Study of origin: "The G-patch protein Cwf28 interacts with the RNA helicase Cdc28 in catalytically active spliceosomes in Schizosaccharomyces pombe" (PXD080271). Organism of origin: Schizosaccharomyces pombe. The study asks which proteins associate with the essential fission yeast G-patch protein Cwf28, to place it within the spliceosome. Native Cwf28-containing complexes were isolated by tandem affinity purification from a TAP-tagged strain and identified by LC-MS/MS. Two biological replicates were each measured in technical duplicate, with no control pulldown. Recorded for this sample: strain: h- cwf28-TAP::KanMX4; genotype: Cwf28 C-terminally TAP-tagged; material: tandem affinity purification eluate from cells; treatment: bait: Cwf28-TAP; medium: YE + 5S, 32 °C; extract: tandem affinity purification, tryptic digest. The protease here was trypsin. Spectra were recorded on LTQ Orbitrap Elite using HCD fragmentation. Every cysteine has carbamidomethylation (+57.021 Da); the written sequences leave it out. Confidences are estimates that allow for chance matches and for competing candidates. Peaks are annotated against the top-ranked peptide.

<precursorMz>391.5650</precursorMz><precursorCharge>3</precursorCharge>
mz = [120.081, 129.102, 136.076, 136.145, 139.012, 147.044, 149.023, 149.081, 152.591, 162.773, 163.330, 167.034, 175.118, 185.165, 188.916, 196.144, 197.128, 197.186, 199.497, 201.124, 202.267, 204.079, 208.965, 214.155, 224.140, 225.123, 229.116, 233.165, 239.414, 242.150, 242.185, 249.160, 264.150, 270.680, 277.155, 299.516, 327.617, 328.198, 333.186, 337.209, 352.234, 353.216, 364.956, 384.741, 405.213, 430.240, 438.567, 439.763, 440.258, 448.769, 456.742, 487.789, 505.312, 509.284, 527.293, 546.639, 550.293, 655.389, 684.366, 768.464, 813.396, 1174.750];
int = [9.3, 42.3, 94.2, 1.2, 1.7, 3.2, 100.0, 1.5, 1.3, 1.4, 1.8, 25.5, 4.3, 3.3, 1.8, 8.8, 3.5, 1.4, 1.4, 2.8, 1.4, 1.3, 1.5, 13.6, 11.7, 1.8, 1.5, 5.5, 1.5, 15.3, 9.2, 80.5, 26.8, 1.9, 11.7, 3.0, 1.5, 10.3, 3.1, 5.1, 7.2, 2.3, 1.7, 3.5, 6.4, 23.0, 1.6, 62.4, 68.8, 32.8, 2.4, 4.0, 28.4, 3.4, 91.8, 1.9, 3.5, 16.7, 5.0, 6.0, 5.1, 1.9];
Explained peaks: [(175.12, "y1"), (333.19, "y3"), (430.24, "y4"), (527.29, "y5"), (264.15, "y5²⁺"), (655.39, "y6"), (328.20, "y6²⁺"), (384.74, "y7²⁺"), (448.77, "y8²⁺"), (299.52, "y8³⁺"), (505.31, "y9²⁺"), (337.21, "y9³⁺"), (277.16, "b2"), (405.21, "b3"), (509.28, "y5-H2O"), (439.76, "y8-H2O²⁺"), (440.26, "b8-H2O²⁺"), (249.16, "a2"), (214.16, "IQ-CO internal"), (242.15, "IQ internal"), (242.19, "LK internal"), (136.08, "Y immonium")]
Proposed sequence: YIQLKPPGTR (prob. 0.99)
PTMs: none; Formula: C54H89N15O14; Monoisotopic mass: 1171.6713 Da; Error: +1.6 ppm; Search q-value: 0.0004; Protein match: Pre-mRNA-splicing factor cwf7 (cwf7, Q9USV3); Position in protein: 80-89; Organism: Schizosaccharomyces pombe; Neutral mass: 1171.673 Da